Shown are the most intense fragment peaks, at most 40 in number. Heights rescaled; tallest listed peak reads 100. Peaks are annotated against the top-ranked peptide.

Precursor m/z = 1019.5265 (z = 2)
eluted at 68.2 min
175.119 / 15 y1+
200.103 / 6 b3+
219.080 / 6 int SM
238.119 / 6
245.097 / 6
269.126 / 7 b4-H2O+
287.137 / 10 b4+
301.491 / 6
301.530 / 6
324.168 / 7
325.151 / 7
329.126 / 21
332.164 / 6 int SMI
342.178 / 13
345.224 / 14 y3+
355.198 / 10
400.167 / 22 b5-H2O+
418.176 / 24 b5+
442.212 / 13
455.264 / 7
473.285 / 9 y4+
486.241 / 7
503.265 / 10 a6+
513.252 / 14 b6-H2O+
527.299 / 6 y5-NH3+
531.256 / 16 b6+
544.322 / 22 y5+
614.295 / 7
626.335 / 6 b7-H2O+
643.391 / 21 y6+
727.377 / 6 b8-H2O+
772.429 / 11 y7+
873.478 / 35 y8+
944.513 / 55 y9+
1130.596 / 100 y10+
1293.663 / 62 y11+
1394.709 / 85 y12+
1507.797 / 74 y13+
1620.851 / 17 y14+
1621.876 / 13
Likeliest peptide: AGASMILTYWATEVAQGLR
Conf.: confident
Calculated mass: 2037.0353 Da; Bond coverage: 15 of 18

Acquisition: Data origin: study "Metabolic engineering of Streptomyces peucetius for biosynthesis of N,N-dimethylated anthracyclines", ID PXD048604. This one is from Streptomyces peucetius subsp. caesius. The enzyme used for digestion was trypsin. MS instrument: Q Exactive HF | fragmentation: HCD.